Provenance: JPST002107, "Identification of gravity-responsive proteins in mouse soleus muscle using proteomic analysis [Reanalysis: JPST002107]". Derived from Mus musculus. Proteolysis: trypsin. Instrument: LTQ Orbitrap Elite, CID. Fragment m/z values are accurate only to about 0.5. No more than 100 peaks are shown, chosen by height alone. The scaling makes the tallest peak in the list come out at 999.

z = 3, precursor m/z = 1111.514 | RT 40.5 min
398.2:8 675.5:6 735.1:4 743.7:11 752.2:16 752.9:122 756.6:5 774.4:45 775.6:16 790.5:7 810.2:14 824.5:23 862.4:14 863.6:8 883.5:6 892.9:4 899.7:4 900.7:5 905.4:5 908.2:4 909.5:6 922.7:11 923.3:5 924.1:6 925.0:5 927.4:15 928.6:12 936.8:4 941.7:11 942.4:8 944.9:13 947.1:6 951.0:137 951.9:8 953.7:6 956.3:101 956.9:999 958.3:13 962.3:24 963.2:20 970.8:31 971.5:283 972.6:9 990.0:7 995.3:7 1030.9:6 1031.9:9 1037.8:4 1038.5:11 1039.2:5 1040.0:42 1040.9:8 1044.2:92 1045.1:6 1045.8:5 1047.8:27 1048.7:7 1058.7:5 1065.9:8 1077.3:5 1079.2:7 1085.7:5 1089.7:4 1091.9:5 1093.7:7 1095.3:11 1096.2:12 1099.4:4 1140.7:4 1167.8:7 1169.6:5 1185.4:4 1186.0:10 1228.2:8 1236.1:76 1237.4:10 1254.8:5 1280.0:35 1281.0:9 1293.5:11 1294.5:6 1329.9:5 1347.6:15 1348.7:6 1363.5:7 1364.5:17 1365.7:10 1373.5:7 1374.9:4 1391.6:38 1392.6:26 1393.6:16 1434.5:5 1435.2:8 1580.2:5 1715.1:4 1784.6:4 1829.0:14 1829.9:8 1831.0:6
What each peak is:
m/z 956.9: y26(3+)
m/z 971.5: y18(2+) or y9-NH3
m/z 951.0: y26-H2O(3+)
m/z 752.9: y14(2+)
m/z 1044.2: y28(3+)
m/z 1236.1: y22(2+)
m/z 774.4: y7
m/z 1040.0: y19(2+)
m/z 1391.6: b12
m/z 1280.0: b23(2+)
m/z 1392.6: b12 isotope
m/z 962.3: y18-H2O(2+)
m/z 824.5: y22(3+)
m/z 775.6: y7 isotope
Matches:
1. SDFDPGQDTYQHPPKDSSGQ[Deamidated]RVDVSPTSQR: 65%
2. SDFDPGQDTYQHPPKDSSGQRVDVSPTSQR with an M+1 precursor: 10%
3. SDFDPGQDTYQHPPKDSSGQRVDVSPTSQ[Deamidated]R: 5%
Precursor neutral mass: 3331.520 Da